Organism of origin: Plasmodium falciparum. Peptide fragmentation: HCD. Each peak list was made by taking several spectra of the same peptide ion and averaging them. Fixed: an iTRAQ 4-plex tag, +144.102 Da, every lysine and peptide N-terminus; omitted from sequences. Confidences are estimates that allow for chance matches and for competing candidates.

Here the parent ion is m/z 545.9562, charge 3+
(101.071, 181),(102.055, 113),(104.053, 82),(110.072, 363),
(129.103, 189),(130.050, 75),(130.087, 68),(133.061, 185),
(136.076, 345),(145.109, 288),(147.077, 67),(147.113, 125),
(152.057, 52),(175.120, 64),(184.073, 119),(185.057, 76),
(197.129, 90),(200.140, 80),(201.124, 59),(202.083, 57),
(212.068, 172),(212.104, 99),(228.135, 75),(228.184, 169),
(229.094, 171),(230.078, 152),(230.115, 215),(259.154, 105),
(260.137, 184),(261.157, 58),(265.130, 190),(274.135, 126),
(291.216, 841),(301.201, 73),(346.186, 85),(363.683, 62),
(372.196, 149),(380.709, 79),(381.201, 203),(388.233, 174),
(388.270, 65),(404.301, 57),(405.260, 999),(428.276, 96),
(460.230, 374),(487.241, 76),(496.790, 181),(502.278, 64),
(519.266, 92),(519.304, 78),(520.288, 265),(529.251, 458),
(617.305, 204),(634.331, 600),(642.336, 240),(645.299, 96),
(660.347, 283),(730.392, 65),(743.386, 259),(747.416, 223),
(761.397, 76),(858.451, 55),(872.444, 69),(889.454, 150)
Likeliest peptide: SNNSITQINDNK (prob. 0.99)
Share of listed intensity explained: 62%
Interpreted peaks:
(101.071, 181) [Imm-Q],(102.055, 113) [unknown],(104.053, 82) [unknown],(110.072, 363) [unknown],
(129.103, 189) [unknown],(130.050, 75) [unknown],(130.087, 68) [unknown],(133.061, 185) [unknown],
(136.076, 345) [unknown],(145.109, 288) [intact tag],(147.077, 67) [unknown],(147.113, 125) [unknown],
(152.057, 52) [unknown],(175.120, 64) [unknown],(184.073, 119) [internal-NS-H2O],(185.057, 76) [unknown],
(197.129, 90) [unknown],(200.140, 80) [internal-IN-CO],(201.124, 59) [internal-SI],(202.083, 57) [internal-NS],
(212.068, 172) [unknown],(212.104, 99) [internal-TQ-H2O],(228.135, 75) [internal-IN],(228.184, 169) [unknown],
(229.094, 171) [internal-NN],(230.078, 152) [internal-ND],(230.115, 215) [internal-TQ],(259.154, 105) [unknown],
(260.137, 184) [unknown],(261.157, 58) [unknown],(265.130, 190) [unknown],(274.135, 126) [unknown],
(291.216, 841) [y1],(301.201, 73) [unknown],(346.186, 85) [b2],(363.683, 62) [unknown],
(372.196, 149) [unknown],(380.709, 79) [unknown],(381.201, 203) [unknown],(388.233, 174) [y2-NH3],
(388.270, 65) [unknown],(404.301, 57) [unknown],(405.260, 999) [y2],(428.276, 96) [unknown],
(460.230, 374) [b3],(487.241, 76) [unknown],(496.790, 181) [unknown],(502.278, 64) [y3-H2O],
(519.266, 92) [unknown],(519.304, 78) [unknown],(520.288, 265) [y3],(529.251, 458) [b4-H2O],
(617.305, 204) [y4-NH3],(634.331, 600) [y4],(642.336, 240) [b5-H2O],(645.299, 96) [unknown],
(660.347, 283) [b5],(730.392, 65) [y5-NH3],(743.386, 259) [b6-H2O],(747.416, 223) [y5],
(761.397, 76) [b6],(858.451, 55) [y6-NH3],(872.444, 69) [unknown],(889.454, 150) [b7]